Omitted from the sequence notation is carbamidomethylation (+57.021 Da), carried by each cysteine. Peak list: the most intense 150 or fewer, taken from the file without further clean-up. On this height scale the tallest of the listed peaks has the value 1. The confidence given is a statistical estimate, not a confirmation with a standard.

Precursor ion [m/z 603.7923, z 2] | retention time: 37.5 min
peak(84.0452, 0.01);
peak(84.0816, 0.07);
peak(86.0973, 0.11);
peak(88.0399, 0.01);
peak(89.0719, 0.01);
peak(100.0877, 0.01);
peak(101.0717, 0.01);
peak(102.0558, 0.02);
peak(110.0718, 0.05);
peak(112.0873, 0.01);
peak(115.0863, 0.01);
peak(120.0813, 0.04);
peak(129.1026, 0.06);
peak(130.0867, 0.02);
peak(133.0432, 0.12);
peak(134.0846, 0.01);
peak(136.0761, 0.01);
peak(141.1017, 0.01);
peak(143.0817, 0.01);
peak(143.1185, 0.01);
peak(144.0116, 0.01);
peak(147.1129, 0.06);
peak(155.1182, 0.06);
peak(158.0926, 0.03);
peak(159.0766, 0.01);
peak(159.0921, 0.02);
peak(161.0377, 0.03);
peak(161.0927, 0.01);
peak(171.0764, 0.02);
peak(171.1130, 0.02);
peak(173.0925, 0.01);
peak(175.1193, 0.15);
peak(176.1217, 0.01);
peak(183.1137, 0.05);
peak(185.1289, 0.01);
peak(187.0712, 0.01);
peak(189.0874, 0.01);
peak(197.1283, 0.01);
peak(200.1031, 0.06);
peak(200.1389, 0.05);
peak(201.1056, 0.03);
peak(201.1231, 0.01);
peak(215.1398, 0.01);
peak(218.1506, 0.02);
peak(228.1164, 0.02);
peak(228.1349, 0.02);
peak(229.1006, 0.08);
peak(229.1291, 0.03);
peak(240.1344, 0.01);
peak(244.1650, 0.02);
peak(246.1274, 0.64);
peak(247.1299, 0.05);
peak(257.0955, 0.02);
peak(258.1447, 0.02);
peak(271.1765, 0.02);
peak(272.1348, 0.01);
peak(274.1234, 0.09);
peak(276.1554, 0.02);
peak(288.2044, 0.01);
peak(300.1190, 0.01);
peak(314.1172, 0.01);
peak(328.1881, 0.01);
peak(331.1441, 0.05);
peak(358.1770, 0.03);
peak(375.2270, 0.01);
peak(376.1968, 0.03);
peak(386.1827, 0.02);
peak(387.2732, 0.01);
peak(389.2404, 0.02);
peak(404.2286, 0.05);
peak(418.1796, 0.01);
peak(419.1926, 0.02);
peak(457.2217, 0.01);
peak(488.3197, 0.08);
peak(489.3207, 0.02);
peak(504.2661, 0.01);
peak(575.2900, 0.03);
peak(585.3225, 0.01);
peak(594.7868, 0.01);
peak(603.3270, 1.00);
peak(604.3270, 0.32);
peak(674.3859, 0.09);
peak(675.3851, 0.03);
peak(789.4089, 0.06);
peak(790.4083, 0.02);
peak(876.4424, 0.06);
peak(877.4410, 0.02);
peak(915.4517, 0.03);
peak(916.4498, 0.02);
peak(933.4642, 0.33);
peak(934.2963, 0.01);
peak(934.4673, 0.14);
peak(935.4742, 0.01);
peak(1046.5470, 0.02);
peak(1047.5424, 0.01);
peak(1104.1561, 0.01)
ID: CLGSDADTVIR (99%)
Elemental formula: C48H83N15O19S | Monoisotopic mass: 1205.5710 Da | Error: -0.8 ppm | Share of listed intensity explained: 48% | Bonds covered: 9 of 10 | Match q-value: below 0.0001 | Source protein: beta-N-acetylhexosaminidase (Pden_1868, A1B371) | Order taken from the database: A6-D7
Peak identities:
175.1193 y(1) +R
288.2044 y(2) +I
387.2732 y(3) +V
488.3197 y(4) +T
674.3859 y(6) +AD
789.4089 y(7) +D
876.4424 y(8) +S
933.4642 y(9) +G
1046.5470 y(10) +L
274.1234 b(2) +CL
331.1441 b(3) +G
418.1796 b(4) +S
158.0926 y(1)-NH3
271.1765 y(2)-NH3
915.4517 y(9)-H2O
133.0432 a(1)
246.1274 a(2)
594.7868 precursor-H2O 2+
143.1185 int LG-CO
159.0766 int DA-CO
171.1130 int LG
183.1137 int TV-H2O
187.0712 int DA
201.1231 int TV
240.1344 int LGS-H2O
258.1447 int LGS
86.0973 L/I immonium
88.0399 D immonium
112.0873 R-NH3 immonium
176.1217 y(1) isotope
247.1299 a(2) isotope
489.3207 y(4) isotope
675.3851 y(6) isotope
790.4083 y(7) isotope
877.4410 y(8) isotope
916.4498 y(9)-H2O isotope
934.4673 y(9) isotope
935.4742 y(9) 2nd isotope
1047.5424 y(10) isotope

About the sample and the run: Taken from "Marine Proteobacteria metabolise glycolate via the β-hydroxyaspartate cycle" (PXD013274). Material from Paracoccus denitrificans PD1222 was analysed. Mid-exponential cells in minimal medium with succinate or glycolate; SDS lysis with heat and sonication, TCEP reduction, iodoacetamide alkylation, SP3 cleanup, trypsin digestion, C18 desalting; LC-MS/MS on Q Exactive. The sample: strain: PD1222; material: cells; time: mid-exponential phase; extract: SDS lysate, tryptic peptides (SP3). The enzyme used for digestion was trypsin. Source instrument: Q Exactive.